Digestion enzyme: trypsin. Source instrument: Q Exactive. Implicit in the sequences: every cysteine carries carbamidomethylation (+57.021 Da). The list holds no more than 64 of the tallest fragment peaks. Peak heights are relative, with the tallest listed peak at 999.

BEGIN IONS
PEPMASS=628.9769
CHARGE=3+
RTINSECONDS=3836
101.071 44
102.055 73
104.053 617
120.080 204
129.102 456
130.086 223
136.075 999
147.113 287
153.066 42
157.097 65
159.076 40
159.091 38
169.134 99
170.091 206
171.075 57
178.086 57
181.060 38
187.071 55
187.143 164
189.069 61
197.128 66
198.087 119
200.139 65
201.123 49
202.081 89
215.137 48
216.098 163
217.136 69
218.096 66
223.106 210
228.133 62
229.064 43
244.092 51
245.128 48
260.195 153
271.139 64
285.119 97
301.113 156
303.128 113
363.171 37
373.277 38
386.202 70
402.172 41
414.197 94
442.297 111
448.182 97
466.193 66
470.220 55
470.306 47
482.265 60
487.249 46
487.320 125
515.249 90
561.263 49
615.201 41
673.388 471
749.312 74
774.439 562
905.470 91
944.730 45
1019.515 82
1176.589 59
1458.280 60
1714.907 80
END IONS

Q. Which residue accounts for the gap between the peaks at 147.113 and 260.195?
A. The gap is 113.082, which matches leucine or isoleucine (L/I), residue mass 113.084.

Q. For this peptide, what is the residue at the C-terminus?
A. K, that is, lysine.

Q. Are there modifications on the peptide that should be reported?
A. No reportable modification.

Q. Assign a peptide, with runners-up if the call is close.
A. YSNTLMGVNMTGENLLK
Certainty: confident, 99%

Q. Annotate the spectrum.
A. imm(E) 102.055; imm(M) 104.053; y(1)-H2O 129.102; y(1)-NH3 130.086; imm(Y) 136.075; y(1) 147.113; internal GV 157.097; internal TG 159.076; internal GE 187.071; y(3)²⁺ 187.143; internal MG 189.069; internal TL-H2O 197.128; internal NT-H2O 198.087; internal NL-CO 200.139; internal SN 202.081; internal TL 215.137; internal NT 216.098; a(2) 223.106; internal NL 228.133; internal EN 244.092; y(2) 260.195; internal GVN 271.139; internal SNT-H2O 285.119; internal GEN 301.113; internal SNT 303.128; y(3) 373.277; internal GENL 414.197; b(4)-H2O 448.182; b(4) 466.193; y(4) 487.320; b(5)-H2O 561.263; y(6) 673.388; y(7) 774.439; y(8) 905.470; y(9) 1019.515

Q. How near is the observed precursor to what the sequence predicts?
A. The m/z calculates to 628.9780, so the error is -1.7 ppm.

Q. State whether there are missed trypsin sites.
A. There are none.